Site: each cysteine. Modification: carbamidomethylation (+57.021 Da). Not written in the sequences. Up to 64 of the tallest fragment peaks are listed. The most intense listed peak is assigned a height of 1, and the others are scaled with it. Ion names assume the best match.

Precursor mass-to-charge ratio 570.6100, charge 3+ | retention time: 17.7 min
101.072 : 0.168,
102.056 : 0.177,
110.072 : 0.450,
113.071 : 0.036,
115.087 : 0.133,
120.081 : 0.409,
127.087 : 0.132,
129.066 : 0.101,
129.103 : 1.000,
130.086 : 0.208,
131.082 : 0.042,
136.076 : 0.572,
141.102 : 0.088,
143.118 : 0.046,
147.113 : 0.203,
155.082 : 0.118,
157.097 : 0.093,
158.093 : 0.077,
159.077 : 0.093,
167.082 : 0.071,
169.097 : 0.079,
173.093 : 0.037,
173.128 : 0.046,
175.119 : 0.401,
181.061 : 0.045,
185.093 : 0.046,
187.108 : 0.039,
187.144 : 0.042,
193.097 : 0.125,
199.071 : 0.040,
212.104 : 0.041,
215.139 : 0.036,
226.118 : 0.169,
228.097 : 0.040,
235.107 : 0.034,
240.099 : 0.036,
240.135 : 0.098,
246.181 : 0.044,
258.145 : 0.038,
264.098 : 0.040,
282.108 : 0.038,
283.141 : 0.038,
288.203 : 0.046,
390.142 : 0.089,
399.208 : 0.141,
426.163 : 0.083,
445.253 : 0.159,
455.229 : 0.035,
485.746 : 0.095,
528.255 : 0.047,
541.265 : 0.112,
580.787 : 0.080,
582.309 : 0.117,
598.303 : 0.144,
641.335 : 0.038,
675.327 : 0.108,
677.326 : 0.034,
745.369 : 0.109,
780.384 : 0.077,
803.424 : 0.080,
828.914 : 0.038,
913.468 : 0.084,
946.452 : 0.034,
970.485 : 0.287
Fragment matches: 101.072 is immonium Q, 110.072 is immonium H, 136.076 is immonium Y, 158.093 is y1-NH3+, 175.119 is y1+, 181.061 is b2-H2O+, 199.071 is b2+, 226.118 is int(GPA), 282.108 is b3-H2O+, 283.141 is y5-NH3++, 426.163 is b5-H2O+, 445.253 is y4+, 485.746 is y9++, 541.265 is y10-NH3++, 582.309 is y5+, 598.303 is y11++, 677.326 is y13++, 745.369 is y6+, 913.468 is y8+, 970.485 is y9+
Assignment: [Gln->pyro-Glu]-QSTGSAPQGPAYHGVNR, fairly confident, 90%
Elemental formula: C72H108N24O25; Precursor mass error: +9.6 ppm; Share of listed intensity explained: 41%; Precursor neutral mass: 1708.808 Da

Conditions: In terms of species, the sample is from Homo sapiens. Sample conditions: strain: primary human umbilical vein endothelial cells (HUVEC); material: cells; extract: nuclear protein fraction; treatment: untreated control; method: Q Exactive, data-dependent label-free. Proteolytic enzyme: trypsin. Acquired with HCD fragmentation.